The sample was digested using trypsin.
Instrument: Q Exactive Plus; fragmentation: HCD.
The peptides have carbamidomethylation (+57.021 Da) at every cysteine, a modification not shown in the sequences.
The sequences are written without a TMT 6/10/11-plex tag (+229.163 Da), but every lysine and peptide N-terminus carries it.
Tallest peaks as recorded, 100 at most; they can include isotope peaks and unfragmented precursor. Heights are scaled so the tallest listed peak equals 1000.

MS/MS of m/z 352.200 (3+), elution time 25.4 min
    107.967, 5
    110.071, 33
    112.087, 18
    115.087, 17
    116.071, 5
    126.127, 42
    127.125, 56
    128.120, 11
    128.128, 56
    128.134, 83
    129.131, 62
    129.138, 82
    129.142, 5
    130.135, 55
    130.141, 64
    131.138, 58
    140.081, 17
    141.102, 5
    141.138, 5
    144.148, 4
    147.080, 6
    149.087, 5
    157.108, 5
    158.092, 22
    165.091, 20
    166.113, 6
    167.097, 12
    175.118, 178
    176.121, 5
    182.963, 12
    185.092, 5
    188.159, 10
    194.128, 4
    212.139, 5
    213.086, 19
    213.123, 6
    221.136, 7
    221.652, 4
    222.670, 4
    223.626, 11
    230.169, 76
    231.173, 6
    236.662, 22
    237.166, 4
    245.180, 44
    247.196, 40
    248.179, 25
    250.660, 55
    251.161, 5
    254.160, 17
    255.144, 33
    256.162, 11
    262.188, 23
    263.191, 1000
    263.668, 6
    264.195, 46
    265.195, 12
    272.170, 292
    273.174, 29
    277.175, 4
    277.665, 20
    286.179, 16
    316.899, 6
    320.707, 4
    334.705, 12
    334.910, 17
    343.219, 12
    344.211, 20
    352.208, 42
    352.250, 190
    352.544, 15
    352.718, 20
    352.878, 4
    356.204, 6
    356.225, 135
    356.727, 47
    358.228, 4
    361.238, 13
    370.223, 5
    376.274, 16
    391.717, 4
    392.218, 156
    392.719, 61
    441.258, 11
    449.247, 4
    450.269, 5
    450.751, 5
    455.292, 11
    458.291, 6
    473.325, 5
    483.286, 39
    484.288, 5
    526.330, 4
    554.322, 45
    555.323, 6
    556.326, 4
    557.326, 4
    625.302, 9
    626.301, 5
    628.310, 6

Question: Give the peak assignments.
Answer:
- immonium R-NH3, 112.09
- reporter ion, 126.13
- reporter ion, 127.13
- reporter ion, 128.13
- reporter ion, 128.13
- reporter ion, 129.13
- reporter ion, 129.14
- reporter ion, 129.14
- reporter ion, 130.14
- reporter ion, 130.14
- reporter ion, 131.14
- y1-H2O, 157.11
- y1-NH3, 158.09
- y1, 175.12
- y1 iso1, 176.12
- intact tag, 230.17
- intact tag iso1, 231.17
- b2^2, 250.66
- b2^2 iso1, 251.16
- y2-H2O, 254.16
- y2-NH3, 255.14
- y2, 272.17
- y2 iso1, 273.17
- b3-H2O^2, 277.18
- b3-NH3^2, 277.67
- b3^2, 286.18
- b4^2, 334.71
- b1, 344.21
- b5^2, 392.22
- b5^2 iso1, 392.72
- b2-NH3, 483.29
- b2-NH3 iso1, 484.29
- b3-NH3, 554.32
- b3-NH3 iso1, 555.32
- b3-NH3 iso2, 556.33

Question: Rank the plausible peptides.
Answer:
1. NRAPDPR, very strong

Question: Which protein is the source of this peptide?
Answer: Pro-interleukin-16 (Il16, O54824), residues 798 to 804.

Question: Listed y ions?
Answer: y1 and y2.

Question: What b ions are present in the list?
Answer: b1, b2, b3, b4 and b5.